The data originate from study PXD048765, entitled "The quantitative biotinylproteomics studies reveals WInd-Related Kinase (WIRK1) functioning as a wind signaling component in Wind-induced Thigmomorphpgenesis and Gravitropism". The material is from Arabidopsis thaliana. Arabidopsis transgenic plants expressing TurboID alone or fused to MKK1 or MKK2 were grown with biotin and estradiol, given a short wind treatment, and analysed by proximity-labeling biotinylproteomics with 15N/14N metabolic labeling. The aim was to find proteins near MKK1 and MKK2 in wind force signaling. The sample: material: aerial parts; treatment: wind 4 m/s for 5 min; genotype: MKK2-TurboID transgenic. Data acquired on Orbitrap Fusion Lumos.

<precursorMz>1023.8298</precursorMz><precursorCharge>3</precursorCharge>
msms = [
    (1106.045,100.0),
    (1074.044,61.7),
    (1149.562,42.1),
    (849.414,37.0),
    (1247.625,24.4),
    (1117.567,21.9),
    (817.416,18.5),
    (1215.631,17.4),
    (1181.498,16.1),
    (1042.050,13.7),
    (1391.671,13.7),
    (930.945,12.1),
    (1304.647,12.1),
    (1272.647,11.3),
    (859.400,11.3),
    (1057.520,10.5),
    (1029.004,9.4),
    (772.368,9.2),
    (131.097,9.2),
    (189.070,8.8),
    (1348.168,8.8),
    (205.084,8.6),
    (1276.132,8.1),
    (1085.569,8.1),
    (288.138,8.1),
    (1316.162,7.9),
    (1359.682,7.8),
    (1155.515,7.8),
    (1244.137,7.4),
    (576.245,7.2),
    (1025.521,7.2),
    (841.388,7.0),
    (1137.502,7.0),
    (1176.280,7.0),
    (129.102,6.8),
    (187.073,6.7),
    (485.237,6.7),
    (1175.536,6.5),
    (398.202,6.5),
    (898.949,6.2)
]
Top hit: unassigned
Neutral mass: 3068.468 Da